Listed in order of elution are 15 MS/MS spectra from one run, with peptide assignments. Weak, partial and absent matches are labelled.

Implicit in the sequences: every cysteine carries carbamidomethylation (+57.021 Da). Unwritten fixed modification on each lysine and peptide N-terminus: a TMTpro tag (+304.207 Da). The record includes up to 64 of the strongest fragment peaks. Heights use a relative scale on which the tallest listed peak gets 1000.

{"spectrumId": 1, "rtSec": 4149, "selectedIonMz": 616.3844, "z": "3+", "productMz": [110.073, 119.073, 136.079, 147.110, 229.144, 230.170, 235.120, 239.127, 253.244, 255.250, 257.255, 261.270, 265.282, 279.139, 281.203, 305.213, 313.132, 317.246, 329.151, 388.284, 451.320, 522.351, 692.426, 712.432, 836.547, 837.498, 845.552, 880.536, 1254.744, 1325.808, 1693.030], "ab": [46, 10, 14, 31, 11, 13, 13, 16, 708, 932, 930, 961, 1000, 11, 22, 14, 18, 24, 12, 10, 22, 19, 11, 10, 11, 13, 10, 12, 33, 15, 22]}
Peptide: KETLSSAAK (90%)
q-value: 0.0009 | Neutral mass: 1846.131 Da | Stretches of unproven order: K1-T3, L4-S6
Fragment matches: 451.32 y1; 522.35 y2; 880.54 y6; 1254.74 b6; 1325.81 b7; 305.21 tag ion

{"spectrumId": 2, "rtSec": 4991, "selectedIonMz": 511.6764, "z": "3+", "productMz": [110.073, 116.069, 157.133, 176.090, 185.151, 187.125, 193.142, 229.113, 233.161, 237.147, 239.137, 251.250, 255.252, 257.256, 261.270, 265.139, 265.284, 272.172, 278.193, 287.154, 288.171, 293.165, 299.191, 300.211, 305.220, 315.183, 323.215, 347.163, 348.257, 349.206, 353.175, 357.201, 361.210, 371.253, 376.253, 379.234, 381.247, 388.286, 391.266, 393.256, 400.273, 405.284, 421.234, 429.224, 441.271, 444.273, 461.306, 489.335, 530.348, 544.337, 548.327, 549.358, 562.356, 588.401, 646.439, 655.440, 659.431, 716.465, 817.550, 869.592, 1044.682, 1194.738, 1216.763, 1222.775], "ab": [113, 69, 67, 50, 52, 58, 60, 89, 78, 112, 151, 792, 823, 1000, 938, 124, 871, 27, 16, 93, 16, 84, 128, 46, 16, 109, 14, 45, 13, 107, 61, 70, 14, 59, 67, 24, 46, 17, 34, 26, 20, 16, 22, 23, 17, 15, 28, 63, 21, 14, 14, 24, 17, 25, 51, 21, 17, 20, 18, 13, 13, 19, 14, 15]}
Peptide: AIVQLKPR (90%)
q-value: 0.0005 | Neutral mass: 1532.007 Da | Stretches of unproven order: L5-K6, P7-R8
Fragment matches: 272.17 y2; 817.55 y4; 1044.68 y6; 376.25 b1; 489.34 b2; 588.40 b3; 716.47 b4; 348.26 a1

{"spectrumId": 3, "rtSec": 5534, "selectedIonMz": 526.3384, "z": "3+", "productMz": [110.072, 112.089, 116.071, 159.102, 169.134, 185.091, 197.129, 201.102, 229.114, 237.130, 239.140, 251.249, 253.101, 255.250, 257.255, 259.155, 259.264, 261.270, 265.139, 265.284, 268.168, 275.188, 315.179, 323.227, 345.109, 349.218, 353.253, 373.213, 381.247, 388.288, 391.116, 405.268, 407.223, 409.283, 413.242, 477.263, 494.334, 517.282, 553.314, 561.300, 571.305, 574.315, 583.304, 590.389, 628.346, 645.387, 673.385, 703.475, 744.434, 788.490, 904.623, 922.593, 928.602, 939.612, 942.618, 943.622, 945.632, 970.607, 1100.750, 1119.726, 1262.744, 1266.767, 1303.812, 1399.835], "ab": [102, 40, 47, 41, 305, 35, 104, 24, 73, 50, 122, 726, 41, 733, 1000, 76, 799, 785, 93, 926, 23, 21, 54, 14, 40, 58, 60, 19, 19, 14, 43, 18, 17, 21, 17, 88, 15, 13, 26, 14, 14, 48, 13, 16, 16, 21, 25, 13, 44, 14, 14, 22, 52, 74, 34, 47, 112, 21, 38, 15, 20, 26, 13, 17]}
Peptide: GDPVAILKR (90%)
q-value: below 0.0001 | Neutral mass: 1575.993 Da | Stretches of unproven order: G1-D2, I6-R9
Fragment matches: 904.62 y5; 1100.75 y7; 477.26 b2; 574.32 b3; 673.39 b4; 744.43 b5; 590.39 y2-NH3; 703.48 y3-NH3; 645.39 a4

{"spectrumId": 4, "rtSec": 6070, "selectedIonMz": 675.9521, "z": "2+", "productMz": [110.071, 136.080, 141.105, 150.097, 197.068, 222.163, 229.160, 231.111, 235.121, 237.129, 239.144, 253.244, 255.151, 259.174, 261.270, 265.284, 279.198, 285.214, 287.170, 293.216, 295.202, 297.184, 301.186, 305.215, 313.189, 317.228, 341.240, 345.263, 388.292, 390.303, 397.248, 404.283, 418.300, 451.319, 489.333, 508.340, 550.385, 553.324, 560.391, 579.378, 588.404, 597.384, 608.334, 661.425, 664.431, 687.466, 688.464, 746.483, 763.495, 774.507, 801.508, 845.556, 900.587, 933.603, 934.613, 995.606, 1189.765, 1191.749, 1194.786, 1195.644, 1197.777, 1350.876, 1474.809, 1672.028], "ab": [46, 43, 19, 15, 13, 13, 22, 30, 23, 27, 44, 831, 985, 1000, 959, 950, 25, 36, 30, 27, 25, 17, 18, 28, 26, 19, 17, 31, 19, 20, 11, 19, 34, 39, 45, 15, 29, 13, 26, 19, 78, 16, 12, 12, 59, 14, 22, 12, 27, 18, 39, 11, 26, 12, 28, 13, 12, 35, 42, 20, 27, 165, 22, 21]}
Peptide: LAVVNVK (90%)
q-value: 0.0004 | Neutral mass: 1349.890 Da | Stretches of unproven order: none
Fragment matches: 451.32 y1; 550.39 y2; 664.43 y3; 763.50 y4; 933.60 y6; 418.30 b1; 489.33 b2; 588.40 b3; 687.47 b4; 801.51 b5; 900.59 b6; 746.48 y4-NH3; 845.56 y5-NH3; 390.30 a1; 305.22 tag ion

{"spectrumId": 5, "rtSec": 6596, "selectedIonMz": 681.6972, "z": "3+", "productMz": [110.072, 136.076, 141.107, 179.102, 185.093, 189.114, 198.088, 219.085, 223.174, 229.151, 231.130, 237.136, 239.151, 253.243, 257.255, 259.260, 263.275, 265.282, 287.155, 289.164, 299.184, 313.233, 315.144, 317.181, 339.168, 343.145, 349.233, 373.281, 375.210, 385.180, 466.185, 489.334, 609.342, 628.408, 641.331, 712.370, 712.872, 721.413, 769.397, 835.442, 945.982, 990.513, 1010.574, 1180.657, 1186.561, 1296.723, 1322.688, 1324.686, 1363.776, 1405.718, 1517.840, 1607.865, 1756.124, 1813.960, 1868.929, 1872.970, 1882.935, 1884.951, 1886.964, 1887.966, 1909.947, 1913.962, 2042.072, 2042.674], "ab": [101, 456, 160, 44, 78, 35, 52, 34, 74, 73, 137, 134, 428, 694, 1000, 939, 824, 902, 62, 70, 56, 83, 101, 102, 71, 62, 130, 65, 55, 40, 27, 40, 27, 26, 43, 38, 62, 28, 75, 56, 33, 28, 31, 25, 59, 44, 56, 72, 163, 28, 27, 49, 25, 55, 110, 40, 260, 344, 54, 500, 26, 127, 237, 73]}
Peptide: ALRPDMGYNTLANFR (90%)
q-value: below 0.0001 | Protein match: NEK6-subfamily protein kinase (Nek7, A0A9J7G443) | Neutral mass: 2042.070 Da | Stretches of unproven order: A1-L2, R3-D5, M6-Y8, L11-A12, N13-F14
Fragment matches: 721.41 y6; 835.44 y7; 1186.56 y10; 489.33 b2; 1322.69 b9; 712.37 b10++; 1607.87 b12; 1868.93 b14; 628.41 b3-NH3; 1405.72 b10-H2O; 136.08 immonium Y; 712.87 b10++ isotope

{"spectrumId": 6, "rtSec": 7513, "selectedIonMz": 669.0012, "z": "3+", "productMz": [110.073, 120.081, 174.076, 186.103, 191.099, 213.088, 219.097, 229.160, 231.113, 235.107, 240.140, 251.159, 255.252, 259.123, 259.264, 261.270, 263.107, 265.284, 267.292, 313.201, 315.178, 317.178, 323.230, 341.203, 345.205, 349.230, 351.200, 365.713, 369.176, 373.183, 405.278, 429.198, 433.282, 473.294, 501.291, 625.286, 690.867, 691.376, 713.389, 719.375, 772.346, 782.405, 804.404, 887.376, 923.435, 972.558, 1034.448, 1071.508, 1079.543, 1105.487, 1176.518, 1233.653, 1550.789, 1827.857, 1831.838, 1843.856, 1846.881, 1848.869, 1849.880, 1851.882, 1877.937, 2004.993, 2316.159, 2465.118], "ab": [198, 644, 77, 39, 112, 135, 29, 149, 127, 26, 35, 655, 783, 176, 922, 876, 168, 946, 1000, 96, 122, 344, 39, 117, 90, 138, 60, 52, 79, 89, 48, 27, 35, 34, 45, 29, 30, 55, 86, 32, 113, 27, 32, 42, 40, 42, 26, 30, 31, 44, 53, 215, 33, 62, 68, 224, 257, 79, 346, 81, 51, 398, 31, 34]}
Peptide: GRPDVAAFDFTSMMR (99%)
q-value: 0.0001 | Protein match: [F-actin]-monooxygenase MICAL1 (Mical1, A0A9J7JDS3) | Neutral mass: 2003.982 Da | Stretches of unproven order: G1-D4, T11-R15
Fragment matches: 625.29 y5; 772.35 y6; 887.38 y7; 1034.45 y8; 1105.49 y9; 1176.52 y10; 365.71 b4++; 1233.65 b9; 690.87 b10++; 251.16 b2-NH3++; 713.39 b4-NH3; 1550.79 b12-H2O; 2004.99 prec; 120.08 immonium F

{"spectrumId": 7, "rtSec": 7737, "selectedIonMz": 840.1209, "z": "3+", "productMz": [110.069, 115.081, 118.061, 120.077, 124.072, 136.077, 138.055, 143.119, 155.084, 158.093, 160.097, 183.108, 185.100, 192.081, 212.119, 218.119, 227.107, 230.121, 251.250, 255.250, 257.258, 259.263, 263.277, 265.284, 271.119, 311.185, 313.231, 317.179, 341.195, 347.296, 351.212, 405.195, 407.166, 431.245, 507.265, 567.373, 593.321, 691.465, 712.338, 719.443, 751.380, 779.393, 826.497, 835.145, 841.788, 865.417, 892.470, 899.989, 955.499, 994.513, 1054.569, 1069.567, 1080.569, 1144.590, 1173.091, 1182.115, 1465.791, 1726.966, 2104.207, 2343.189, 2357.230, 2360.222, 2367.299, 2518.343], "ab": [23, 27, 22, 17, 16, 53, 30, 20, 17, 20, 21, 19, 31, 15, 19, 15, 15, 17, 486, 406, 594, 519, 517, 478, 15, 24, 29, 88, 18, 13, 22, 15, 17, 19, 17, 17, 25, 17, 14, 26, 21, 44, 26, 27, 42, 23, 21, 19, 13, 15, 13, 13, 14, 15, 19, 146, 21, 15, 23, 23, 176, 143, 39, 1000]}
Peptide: SGTGIAAMSVMRPEMIMK (60%); else GRVPYPGMVNREVLDQVER (15%)
Neutral mass: 2517.341 Da
Fragment matches (best match): 826.50 y4; 899.99 y13++; 1080.57 b9; 2518.34 prec

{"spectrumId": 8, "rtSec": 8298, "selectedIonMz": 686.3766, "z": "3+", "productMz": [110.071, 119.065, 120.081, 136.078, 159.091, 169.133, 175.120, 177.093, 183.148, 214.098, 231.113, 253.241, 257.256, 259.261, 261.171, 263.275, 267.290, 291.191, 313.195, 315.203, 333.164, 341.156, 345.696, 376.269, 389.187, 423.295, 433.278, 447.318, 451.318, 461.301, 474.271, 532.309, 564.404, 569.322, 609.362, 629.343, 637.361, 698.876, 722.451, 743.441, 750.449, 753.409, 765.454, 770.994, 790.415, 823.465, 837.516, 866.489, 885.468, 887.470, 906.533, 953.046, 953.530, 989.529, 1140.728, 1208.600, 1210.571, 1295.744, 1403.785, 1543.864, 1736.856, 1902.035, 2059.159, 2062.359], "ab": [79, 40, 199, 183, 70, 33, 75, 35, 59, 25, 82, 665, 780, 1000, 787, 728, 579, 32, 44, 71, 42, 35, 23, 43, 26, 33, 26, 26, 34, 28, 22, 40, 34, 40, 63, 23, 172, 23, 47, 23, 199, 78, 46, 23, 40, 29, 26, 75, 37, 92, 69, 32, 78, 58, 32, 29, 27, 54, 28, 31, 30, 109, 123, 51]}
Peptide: AGGFLVGYTPSGNPIFR (90%)
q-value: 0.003 | Neutral mass: 2056.108 Da | Stretches of unproven order: A1-G2, G3-F4, Y8-T9, S11-F16
Fragment matches: 175.12 y1; 790.42 y7; 887.47 y8; 1208.60 y11; 433.28 b2; 637.36 b4; 750.45 b5; 906.53 b7; 629.34 y5-NH3; 609.36 a4; 722.45 a5; 120.08 immonium F; 136.08 immonium Y

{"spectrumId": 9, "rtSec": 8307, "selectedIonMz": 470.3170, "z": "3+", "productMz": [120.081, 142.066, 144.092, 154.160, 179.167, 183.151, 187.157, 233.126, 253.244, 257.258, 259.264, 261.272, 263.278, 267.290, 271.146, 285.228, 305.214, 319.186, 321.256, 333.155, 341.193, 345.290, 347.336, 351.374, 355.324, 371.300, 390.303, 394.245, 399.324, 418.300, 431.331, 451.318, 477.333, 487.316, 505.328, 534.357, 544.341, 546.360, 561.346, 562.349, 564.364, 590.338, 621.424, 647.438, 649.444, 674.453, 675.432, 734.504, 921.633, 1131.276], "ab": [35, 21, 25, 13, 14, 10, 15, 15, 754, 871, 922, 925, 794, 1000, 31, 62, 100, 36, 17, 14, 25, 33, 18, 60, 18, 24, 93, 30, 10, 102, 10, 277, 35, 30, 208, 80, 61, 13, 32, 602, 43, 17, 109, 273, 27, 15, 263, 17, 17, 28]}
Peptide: LSGLLGLK (99%)
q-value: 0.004 | Neutral mass: 1407.929 Da | Stretches of unproven order: G6-L7
Fragment matches: 451.32 y1; 621.42 y3; 734.50 y4; 418.30 b1; 505.33 b2; 562.35 b3; 675.43 b4; 487.32 b2-H2O; 544.34 b3-H2O; 390.30 a1; 477.33 a2; 534.36 a3; 647.44 a4; 305.21 tag ion

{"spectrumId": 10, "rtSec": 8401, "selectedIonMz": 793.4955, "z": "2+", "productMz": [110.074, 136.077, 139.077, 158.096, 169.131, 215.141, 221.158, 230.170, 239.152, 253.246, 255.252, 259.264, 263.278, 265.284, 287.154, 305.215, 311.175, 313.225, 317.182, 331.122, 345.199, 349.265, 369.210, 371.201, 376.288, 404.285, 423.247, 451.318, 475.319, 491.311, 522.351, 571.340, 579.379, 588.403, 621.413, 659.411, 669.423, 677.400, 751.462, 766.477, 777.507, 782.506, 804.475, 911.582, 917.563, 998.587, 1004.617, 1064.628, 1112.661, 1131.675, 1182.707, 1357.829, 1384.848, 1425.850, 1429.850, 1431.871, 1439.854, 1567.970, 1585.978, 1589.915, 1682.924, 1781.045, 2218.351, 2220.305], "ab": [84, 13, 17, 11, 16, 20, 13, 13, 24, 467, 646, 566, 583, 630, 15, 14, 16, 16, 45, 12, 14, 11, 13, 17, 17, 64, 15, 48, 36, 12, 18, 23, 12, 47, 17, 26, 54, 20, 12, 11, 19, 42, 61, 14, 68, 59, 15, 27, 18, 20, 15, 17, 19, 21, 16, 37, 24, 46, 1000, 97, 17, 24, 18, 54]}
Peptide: VAISELFAK (90%)
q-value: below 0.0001 | Neutral mass: 1584.976 Da | Stretches of unproven order: S4-E5
Fragment matches: 451.32 y1; 522.35 y2; 669.42 y3; 782.51 y4; 998.59 y6; 1182.71 y8; 404.29 b1; 475.32 b2; 588.40 b3; 804.48 b5; 917.56 b6; 1064.63 b7; 376.29 a1; 1585.98 prec; 305.22 tag ion

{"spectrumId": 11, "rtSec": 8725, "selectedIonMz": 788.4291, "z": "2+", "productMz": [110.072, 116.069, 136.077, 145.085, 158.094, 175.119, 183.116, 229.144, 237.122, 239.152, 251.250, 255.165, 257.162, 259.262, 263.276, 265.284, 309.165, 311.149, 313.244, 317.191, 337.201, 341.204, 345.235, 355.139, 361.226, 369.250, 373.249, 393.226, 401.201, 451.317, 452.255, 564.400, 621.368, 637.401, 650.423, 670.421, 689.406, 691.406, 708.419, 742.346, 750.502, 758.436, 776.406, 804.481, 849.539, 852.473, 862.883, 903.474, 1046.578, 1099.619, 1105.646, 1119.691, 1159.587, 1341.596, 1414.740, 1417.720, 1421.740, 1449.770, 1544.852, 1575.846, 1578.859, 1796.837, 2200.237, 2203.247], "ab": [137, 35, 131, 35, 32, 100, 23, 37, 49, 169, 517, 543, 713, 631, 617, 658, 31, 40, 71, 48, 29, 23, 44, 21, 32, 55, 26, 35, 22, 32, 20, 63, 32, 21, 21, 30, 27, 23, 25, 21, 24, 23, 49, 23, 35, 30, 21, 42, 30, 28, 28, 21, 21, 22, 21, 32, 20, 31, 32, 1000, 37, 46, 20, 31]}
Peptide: ALAEYMTVFAR (90%)
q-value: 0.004 | Neutral mass: 1574.844 Da | Stretches of unproven order: A1-E4, M6-V8, F9-A10
Fragment matches: 175.12 y1; 393.23 y3; 689.41 b4; 852.47 b5; 158.09 y1-NH3; 1575.85 prec; 136.08 immonium Y

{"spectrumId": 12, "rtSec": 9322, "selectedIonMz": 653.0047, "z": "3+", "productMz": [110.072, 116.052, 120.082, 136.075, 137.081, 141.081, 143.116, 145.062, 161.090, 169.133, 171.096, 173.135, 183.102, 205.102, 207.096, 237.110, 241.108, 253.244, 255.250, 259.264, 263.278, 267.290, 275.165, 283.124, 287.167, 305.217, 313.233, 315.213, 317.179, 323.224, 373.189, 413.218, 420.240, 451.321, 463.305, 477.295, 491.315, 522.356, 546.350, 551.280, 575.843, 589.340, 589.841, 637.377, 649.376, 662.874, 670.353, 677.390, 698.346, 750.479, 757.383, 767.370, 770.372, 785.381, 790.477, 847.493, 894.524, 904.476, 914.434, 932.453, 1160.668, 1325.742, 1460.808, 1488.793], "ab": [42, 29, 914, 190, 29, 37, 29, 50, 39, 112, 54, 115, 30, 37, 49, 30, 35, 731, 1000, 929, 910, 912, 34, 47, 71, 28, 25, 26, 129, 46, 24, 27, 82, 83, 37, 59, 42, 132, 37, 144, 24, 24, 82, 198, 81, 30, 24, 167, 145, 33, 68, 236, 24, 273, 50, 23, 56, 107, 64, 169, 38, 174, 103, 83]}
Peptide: DMFSFMGSLDAK (99%)
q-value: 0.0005 | Neutral mass: 1955.992 Da | Stretches of unproven order: G7-S8
Fragment matches: 451.32 y1; 522.36 y2; 637.38 y3; 750.48 y4; 894.52 y6; 420.24 b1; 551.28 b2; 698.35 b3; 785.38 b4; 932.45 b5; 767.37 b4-H2O; 914.43 b5-H2O; 670.35 a3; 757.38 a4; 120.08 immonium F

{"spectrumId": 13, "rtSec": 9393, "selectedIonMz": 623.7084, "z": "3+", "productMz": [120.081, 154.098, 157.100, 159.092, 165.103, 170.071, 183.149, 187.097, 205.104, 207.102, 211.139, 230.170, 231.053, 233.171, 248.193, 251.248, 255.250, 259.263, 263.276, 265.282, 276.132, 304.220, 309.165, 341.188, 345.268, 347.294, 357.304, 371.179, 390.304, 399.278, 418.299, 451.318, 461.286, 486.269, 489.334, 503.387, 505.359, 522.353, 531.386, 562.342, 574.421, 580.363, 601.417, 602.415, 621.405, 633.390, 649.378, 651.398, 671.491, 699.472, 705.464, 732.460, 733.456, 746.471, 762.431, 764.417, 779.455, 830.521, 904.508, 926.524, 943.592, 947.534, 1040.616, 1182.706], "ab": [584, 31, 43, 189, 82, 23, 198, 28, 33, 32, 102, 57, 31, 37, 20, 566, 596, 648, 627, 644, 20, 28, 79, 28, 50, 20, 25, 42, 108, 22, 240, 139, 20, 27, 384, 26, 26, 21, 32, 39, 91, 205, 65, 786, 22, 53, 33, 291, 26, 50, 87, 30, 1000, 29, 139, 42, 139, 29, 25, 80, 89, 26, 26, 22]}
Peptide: IALMPLFQAEK (99%)
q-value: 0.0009 | Neutral mass: 1868.103 Da | Stretches of unproven order: none
Fragment matches: 451.32 y1; 580.36 y2; 651.40 y3; 779.46 y4; 926.52 y5; 418.30 b1; 489.33 b2; 602.42 b3; 733.46 b4; 830.52 b5; 943.59 b6; 562.34 y2-H2O; 633.39 y3-H2O; 762.43 y4-NH3; 390.30 a1; 574.42 a3; 705.46 a4; 276.13 FQ internal; 486.27 PLFQ internal; 120.08 immonium F

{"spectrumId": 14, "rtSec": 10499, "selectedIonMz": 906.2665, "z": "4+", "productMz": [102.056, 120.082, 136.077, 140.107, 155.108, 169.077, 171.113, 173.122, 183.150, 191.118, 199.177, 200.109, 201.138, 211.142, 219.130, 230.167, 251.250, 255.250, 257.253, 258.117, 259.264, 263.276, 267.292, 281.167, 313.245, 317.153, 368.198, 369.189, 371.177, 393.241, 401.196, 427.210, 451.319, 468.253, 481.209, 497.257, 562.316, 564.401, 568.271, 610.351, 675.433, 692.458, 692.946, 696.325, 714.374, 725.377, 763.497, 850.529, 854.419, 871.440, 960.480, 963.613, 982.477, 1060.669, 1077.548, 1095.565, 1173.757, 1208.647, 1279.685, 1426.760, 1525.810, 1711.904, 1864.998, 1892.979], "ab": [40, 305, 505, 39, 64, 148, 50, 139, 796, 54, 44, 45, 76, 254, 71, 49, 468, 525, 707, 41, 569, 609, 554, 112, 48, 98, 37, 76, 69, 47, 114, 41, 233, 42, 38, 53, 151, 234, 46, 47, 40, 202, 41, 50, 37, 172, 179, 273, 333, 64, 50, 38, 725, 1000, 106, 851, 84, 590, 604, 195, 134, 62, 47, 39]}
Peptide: EQYEQILAFVQGTVAEGAPIIPISAQLK (99%)
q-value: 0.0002 | Neutral mass: 3621.037 Da | Stretches of unproven order: E1-Q2, Q11-I20
Fragment matches: 451.32 y1; 564.40 y2; 692.46 y3; 763.50 y4; 850.53 y5; 963.61 y6; 1060.67 y7; 1173.76 y8; 562.32 b2; 725.38 b3; 854.42 b4; 982.48 b5; 1095.57 b6; 1208.65 b7; 1279.69 b8; 1426.76 b9; 1525.81 b10; 675.43 y3-NH3; 1077.55 b6-H2O; 1892.98 b14-H2O; 171.11 VA internal; 183.15 PI-CO internal; 211.14 PI internal; 610.35 PISAQL internal; 102.06 immonium E; 120.08 immonium F; 136.08 immonium Y

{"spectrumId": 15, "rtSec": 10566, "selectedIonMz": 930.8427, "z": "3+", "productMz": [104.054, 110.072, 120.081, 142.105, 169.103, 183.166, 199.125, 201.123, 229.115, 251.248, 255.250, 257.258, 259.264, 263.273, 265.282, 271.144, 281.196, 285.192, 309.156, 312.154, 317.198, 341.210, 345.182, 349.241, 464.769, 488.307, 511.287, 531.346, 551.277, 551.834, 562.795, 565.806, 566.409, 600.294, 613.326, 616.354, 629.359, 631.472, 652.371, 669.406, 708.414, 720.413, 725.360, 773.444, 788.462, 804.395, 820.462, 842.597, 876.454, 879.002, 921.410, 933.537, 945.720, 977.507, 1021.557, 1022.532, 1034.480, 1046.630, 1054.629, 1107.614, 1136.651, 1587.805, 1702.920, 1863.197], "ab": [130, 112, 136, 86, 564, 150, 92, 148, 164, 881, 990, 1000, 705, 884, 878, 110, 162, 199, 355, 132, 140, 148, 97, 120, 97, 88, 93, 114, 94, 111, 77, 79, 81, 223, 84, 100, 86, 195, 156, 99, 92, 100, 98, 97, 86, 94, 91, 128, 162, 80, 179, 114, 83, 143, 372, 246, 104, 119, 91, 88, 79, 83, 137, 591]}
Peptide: TLSNMGILPALEVILGMDDTQVR (60%)
Neutral mass: 2789.506 Da
Fragment matches: 921.41 y8; 1034.48 y9; 720.41 b4; 1021.56 b7; 104.05 immonium M

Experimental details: The sample under study is from Cricetulus griseus. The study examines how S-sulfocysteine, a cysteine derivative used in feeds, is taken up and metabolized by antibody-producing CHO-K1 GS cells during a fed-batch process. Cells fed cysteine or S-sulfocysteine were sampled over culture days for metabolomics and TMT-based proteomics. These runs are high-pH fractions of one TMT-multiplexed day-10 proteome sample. Sample conditions: run type: fraction series; strain: CHO-K1 GS; material: cells; extract: tryptic peptides, high pH reversed-phase fraction; fraction: fraction 4. The peptides result from digestion with trypsin. Note that the instrument was timsTOF Pro.